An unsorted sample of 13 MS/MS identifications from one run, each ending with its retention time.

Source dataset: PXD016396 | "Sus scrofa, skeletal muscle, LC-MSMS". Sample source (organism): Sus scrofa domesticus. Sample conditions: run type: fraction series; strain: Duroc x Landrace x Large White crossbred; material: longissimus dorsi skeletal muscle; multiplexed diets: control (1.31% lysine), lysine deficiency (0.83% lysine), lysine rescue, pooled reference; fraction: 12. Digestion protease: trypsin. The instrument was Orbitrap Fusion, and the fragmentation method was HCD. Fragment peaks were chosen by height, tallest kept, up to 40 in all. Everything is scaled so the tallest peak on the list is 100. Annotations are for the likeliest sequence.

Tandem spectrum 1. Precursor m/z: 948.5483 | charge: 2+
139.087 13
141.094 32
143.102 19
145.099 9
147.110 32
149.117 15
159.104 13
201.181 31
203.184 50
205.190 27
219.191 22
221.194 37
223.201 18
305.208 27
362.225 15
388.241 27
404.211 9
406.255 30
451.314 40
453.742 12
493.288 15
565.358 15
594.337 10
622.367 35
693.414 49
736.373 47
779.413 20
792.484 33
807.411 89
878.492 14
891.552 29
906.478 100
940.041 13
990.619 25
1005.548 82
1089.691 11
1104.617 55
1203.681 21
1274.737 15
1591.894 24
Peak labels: 451.314 = y1 +K(itraq8); 565.358 = y2 +N; 693.414 = y4 +AG; 792.484 = y5 +V; 891.552 = y6 +V; 990.619 = y7 +V; 1089.691 = y8 +V; 406.255 = b1 +(itraq8)-T; 493.288 = b2 +S; 736.373 = b4 +EN; 807.411 = b5 +A; 906.478 = b6 +V; 1005.548 = b7 +V; 1104.617 = b8 +V; 1203.681 = b9 +V; 594.337 = a3; 779.413 = a5; 940.041 = precursor-NH3^2
Best hit: (itraq8)-TSENAVVVVAGNK(itraq8), 99%
RT (min): 38.9

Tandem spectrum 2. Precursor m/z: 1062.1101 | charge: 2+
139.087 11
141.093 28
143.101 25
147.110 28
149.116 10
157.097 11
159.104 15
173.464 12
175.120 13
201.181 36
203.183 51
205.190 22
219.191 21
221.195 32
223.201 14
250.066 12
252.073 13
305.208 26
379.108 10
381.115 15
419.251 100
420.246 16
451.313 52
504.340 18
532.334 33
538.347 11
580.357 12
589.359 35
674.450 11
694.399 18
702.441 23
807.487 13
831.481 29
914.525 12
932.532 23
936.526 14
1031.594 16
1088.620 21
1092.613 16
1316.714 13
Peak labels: 451.313 = y1 +K(itraq8); 580.357 = y2 +E; 694.399 = y3 +N; 807.487 = y4 +I; 936.526 = y5 +E; 1092.613 = y7 +GV; 419.251 = b1 +(itraq8)-N; 532.334 = b2 +I; 589.359 = b3 +G; 702.441 = b4 +L; 831.481 = b5 +E; 932.532 = b6 +T; 1031.594 = b7 +V; 1088.620 = b8 +G; 1316.714 = b10 +VE; 914.525 = b6-H2O; 504.340 = a2; 674.450 = a4; 157.097 = internal VG
Best hit: (itraq8)-NIGLETVGVEINEK(itraq8), 99%
RT (min): 55.3

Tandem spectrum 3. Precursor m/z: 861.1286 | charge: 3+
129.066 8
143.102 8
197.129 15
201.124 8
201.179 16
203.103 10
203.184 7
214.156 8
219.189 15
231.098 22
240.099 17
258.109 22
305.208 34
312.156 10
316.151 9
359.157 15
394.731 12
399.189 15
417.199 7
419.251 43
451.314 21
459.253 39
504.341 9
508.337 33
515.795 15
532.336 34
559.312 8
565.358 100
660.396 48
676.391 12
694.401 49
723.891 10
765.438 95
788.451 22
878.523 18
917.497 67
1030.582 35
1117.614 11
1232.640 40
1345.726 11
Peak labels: 451.314 = y1 +K(itraq8); 508.337 = y2 +G; 565.358 = y3 +G; 694.401 = y4 +E; 765.438 = y5 +A; 878.523 = y6 +I; 419.251 = b1 +(itraq8)-N; 532.336 = b2 +L; 660.396 = b3 +Q; 788.451 = b4 +Q; 917.497 = b5 +E; 1030.582 = b6 +I; 1117.614 = b7 +S; 1232.640 = b8 +D; 1345.726 = b9 +L; 676.391 = y4-H2O; 559.312 = y8-H2O^2; 723.891 = y11-H2O^2; 504.341 = a2; 201.124 = internal IS; 203.103 = internal TE-CO; 231.098 = internal TE; 240.099 = internal QE-H2O; 258.109 = internal QE; 316.151 = internal ISD; 359.157 = internal TEQ; 417.199 = internal SDLT
Best hit: (itraq8)-NLQQEISDLTEQIAEGGK(itraq8), 99%
RT (min): 67.0

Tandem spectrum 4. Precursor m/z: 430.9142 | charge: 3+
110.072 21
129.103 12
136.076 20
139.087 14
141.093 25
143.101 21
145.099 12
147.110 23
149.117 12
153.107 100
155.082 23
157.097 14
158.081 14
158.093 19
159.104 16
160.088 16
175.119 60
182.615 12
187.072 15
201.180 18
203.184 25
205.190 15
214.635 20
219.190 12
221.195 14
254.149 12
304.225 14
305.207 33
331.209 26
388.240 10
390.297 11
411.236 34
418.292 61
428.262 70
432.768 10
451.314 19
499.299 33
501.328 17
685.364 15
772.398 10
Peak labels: 175.119 = y1 +R; 331.209 = y3 +GV; 428.262 = y4 +P; 214.635 = y4^2; 499.299 = y5 +A; 685.364 = y7 +GE; 772.398 = y8 +S; 158.093 = y1-NH3; 411.236 = y4-NH3; 129.103 = internal GV-CO; 155.082 = internal PG; 157.097 = internal GV; 187.072 = internal GE; 254.149 = internal PGV
Best hit: (itraq8)-LTSGEAPGVR, 99%
RT (min): 29.2

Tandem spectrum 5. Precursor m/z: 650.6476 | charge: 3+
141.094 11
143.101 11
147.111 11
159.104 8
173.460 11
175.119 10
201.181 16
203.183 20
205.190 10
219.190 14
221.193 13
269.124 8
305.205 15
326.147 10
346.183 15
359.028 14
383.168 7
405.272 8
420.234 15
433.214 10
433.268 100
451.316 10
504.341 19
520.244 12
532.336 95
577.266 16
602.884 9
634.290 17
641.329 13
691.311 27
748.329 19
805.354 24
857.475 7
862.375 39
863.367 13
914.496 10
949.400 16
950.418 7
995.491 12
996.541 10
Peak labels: 175.119 = y1 +R; 346.183 = y4 +GGG; 433.214 = y5 +S; 520.244 = y6 +S; 577.266 = y7 +G; 634.290 = y8 +G; 691.311 = y9 +G; 748.329 = y10 +G; 805.354 = y11 +G; 862.375 = y12 +G; 949.400 = y13 +S; 433.268 = b1 +(itraq8)-Q; 532.336 = b2 +V; 857.475 = b7; 914.496 = b8 +G; 405.272 = a1; 504.341 = a2; 269.124 = internal PGGG; 326.147 = internal PGGGG; 383.168 = internal PGGGGG
Best hit: (itraq8)-QVPGGGGGSSGGGGGGSSGGGR, 99%
RT (min): 14.8

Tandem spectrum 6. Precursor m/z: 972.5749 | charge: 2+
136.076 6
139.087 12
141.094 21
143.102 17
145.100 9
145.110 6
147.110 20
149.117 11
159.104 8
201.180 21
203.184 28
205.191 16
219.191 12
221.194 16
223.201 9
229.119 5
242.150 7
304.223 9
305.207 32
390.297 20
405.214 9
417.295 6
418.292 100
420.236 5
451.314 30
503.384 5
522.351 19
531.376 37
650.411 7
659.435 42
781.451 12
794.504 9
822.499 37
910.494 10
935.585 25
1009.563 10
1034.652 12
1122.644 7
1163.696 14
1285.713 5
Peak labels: 451.314 = y1 +K(itraq8); 522.351 = y2 +A; 650.411 = y3 +Q; 781.451 = y4 +M; 910.494 = y5 +E; 1009.563 = y6 +V; 1122.644 = y7 +I; 1285.713 = y8 +Y; 418.292 = b1 +(itraq8)-I; 531.376 = b2 +I; 659.435 = b3 +Q; 822.499 = b4 +Y; 935.585 = b5 +I; 1034.652 = b6 +V; 1163.696 = b7 +E; 390.297 = a1; 503.384 = a2; 794.504 = a4; 229.119 = internal VE; 242.150 = internal IQ; 405.214 = internal IQY; 136.076 = imm. Y
Best hit: (itraq8)-IIQYIVEMQAK(itraq8), 99%
RT (min): 67.3

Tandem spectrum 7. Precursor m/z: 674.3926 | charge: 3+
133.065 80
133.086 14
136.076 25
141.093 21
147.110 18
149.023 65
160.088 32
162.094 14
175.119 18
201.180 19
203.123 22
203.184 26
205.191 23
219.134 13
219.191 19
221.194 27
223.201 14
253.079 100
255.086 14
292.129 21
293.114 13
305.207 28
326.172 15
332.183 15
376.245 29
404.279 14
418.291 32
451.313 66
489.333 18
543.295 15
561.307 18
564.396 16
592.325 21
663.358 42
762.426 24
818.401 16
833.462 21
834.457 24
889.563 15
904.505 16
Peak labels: 451.313 = y1 +K(itraq8); 564.396 = y2 +L; 889.563 = y5 +PLD; 376.245 = b1 +(itraq8)-A; 592.325 = b3 +SE; 663.358 = b4 +A; 762.426 = b5 +V; 833.462 = b6 +A; 904.505 = b7 +A; 326.172 = internal LDP
Best hit: (itraq8)-ASEAVAALDPLDLK(itraq8), 99%
RT (min): 69.2

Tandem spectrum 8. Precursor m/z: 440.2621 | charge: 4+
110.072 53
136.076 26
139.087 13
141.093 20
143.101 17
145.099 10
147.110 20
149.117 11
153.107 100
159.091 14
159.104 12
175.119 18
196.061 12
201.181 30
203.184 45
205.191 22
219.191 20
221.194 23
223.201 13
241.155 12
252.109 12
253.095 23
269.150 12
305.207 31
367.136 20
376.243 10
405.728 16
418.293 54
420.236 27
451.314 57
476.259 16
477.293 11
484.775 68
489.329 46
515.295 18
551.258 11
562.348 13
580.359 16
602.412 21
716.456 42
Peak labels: 451.314 = y1 +K(itraq8); 580.359 = y2 +E; 418.293 = b1 +(itraq8)-L; 489.329 = b2 +A; 602.412 = b3 +I; 716.456 = b4 +N; 484.775 = b6^2 +HD; 562.348 = y2-H2O; 476.259 = b6-NH3^2; 110.072 = imm. H; 305.207 = whole tag
Best hit: (itraq8)-LAINHDPLEK(itraq8), 99%
RT (min): 40.9

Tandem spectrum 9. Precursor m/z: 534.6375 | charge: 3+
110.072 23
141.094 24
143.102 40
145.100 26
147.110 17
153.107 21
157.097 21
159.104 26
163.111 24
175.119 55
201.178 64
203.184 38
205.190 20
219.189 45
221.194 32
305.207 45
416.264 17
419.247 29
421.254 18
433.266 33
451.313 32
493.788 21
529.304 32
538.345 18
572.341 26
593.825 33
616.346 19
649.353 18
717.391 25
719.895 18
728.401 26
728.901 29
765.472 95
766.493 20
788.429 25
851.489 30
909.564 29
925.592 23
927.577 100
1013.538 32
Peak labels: 175.119 = y1 +R; 416.264 = y3 +QI; 616.346 = y5 +AE; 717.391 = y6 +T; 788.429 = y7 +A; 1013.538 = y9 +PQ; 433.266 = b1 +(itraq8)-Q; 493.788 = b6^2; 529.304 = b7^2 +A; 593.825 = b8^2 +E; 572.341 = b2-NH3; 649.353 = b9-NH3^2
Best hit: (itraq8)-QRPQATAEQIR, 99%
RT (min): 16.5

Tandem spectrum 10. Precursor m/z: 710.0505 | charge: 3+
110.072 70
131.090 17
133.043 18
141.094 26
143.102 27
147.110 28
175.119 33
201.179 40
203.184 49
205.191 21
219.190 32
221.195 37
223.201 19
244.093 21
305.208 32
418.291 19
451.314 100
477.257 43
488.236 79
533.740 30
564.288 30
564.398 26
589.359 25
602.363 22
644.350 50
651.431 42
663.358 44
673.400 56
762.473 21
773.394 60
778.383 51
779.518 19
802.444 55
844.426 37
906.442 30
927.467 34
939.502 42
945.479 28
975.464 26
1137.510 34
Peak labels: 451.314 = y1 +K(itraq8); 564.398 = y2 +I; 651.431 = y3 +S; 477.257 = b2 +(itraq8)-GD; 564.288 = b3 +S; 663.358 = b4 +V; 778.383 = b5 +D; 906.442 = b6 +Q; 1137.510 = b8 +C(cam)A; 133.043 = imm. C(cam)
Best hit: (itraq8)-GDSVDQC(cam)ALVQSIK(itraq8), 99%
RT (min): 51.1

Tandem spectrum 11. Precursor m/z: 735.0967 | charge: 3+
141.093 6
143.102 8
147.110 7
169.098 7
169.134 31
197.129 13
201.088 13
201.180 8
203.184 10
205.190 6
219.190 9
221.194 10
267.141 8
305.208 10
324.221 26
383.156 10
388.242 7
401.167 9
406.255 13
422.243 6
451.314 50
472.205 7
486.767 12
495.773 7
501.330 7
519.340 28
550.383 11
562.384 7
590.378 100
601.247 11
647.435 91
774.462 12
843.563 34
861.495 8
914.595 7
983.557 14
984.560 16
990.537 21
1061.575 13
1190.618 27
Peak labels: 451.314 = y1 +K(itraq8); 550.383 = y2 +V; 647.435 = y3 +P; 324.221 = y3^2; 843.563 = y5 +PV; 914.595 = y6 +A; 406.255 = b1 +(itraq8)-T; 519.340 = b2 +L; 590.378 = b3 +A; 774.462 = b5 +PS; 861.495 = b6 +S; 990.537 = b7 +E; 1061.575 = b8 +A; 1190.618 = b9 +E; 501.330 = b2-H2O; 562.384 = a3; 169.098 = internal AP; 169.134 = internal PV-CO; 197.129 = internal PV; 201.088 = internal EA; 401.167 = internal PSSE; 472.205 = internal PSSEA; 601.247 = internal PSSEAE
Best hit: (itraq8)-TLAPSSEAEVAPVPVK(itraq8), 99%
RT (min): 46.2

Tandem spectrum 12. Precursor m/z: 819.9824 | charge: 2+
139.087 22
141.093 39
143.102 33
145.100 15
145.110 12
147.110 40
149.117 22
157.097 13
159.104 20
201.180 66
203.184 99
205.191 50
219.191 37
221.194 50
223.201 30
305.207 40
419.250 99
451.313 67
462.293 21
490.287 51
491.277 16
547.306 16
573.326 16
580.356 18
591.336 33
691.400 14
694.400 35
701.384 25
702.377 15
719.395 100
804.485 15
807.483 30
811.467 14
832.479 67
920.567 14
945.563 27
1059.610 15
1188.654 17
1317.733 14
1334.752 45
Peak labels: 451.313 = y1 +K(itraq8); 580.356 = y2 +E; 694.400 = y3 +N; 807.483 = y4 +L; 920.567 = y5 +I; 419.250 = b1 +(itraq8)-N; 490.287 = b2 +A; 591.336 = b3 +T; 719.395 = b4 +Q; 832.479 = b5 +I; 945.563 = b6 +L; 1059.610 = b7 +N; 1188.654 = b8 +E; 573.326 = b3-H2O; 701.384 = b4-H2O; 702.377 = b4-NH3; 462.293 = a2; 691.400 = a4; 804.485 = a5; 811.467 = precursor-NH3^2
Best hit: (itraq8)-NATQILNEK(itraq8), 99%
RT (min): 38.2

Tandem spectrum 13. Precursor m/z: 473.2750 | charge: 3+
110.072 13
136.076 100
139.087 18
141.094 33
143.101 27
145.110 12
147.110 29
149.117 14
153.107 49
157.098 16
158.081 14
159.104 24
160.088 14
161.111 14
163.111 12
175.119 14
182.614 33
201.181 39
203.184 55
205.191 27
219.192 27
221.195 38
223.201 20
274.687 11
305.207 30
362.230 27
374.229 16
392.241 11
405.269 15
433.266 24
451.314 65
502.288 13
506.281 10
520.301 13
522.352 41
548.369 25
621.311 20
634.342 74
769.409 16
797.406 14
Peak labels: 451.314 = y1 +K(itraq8); 522.352 = y2 +A; 362.230 = b1 +(itraq8)-G; 433.266 = b2 +A; 520.301 = b3 +S; 634.342 = b4 +N; 797.406 = b5 +Y; 502.288 = b3-H2O; 405.269 = a2; 769.409 = a5; 136.076 = imm. Y
Best hit: (itraq8)-GASNYVAK(itraq8), 99%
RT (min): 25.6